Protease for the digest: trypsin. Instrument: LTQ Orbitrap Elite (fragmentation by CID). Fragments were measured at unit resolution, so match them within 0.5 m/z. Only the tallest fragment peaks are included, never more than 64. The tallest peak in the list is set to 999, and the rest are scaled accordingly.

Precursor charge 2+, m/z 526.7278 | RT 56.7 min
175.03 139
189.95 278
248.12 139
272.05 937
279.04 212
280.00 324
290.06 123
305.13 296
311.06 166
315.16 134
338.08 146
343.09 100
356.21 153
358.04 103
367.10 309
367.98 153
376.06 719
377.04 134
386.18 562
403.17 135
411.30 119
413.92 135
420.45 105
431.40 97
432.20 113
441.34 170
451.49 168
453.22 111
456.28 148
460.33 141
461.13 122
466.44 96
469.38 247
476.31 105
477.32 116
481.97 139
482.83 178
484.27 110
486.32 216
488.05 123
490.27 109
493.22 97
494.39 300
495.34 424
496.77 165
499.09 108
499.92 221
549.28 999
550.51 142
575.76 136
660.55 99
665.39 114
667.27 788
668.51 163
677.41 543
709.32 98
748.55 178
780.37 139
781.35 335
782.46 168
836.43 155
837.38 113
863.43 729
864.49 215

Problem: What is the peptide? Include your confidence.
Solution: (+42.01)-M(+15.99)DAQYNPR - high, 99%

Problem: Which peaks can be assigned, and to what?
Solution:
175.03	y1
272.05	y2
386.18	y3
549.28	y4
677.41	y5
863.43	y7
432.20	y7^2
189.95	b1
305.13	b2
376.06	b3
667.27	b5
781.35	b6
358.04	b3-18
377.04	b3+i
782.46	b6+i
864.49	y7+i

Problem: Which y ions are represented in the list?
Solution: y1, y2, y3, y4, y5 and y7.